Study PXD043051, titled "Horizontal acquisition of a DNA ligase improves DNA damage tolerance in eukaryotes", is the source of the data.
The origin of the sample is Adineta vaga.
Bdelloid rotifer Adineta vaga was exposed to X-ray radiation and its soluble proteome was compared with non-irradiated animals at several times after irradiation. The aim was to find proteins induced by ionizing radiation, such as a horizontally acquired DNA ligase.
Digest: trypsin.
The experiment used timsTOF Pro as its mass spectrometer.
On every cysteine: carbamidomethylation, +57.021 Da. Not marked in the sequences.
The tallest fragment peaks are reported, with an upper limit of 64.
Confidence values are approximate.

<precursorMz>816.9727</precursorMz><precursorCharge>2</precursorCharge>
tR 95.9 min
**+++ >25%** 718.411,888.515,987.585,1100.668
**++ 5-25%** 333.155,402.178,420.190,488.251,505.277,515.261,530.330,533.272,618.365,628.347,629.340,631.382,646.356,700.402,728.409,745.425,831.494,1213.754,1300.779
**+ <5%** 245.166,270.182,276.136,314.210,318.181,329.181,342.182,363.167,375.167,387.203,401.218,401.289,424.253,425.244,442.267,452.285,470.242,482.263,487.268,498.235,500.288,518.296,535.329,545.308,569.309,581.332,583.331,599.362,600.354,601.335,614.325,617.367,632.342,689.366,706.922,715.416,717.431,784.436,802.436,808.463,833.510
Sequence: GFQSLLVGLSTEILR
Est. probability: 0.99
Formula: C74H125N19O22 | Calculated monoisotopic mass: 1631.9247 Da | Precursor mass error: +3.8 ppm | Explained intensity: 79% | Backbone bonds with an ion: 10 of 14 | Observed mass: 1631.931 Da
Peak labels: 270.182: internal-LVG | 276.136: internal-FQ | 314.210: internal-SLL | 329.181: internal-QSL | 333.155: b(3)+ | 363.167: internal-FQS | 401.289: y(3)+ | 402.178: b(4)-H2O+ | 420.190: b(4)+ | 442.267: internal-QSLL | 505.277: a(5)+ | 515.261: b(5)-H2O+ | 530.330: y(4)+ | 533.272: b(5)+ | 618.365: a(6)+ | 628.347: b(6)-H2O+ | 631.382: y(5)+ | 646.356: b(6)+ | 700.402: y(6)-H2O+ | 717.431: a(7)+ | 718.411: y(6)+ | 745.425: b(7)+ | 784.436: b(8)-H2O+ | 808.463: precursor-NH3++ | 831.494: y(7)+ | 888.515: y(8)+ | 987.585: y(9)+ | 1100.668: y(10)+ | 1213.754: y(11)+ | 1300.779: y(12)+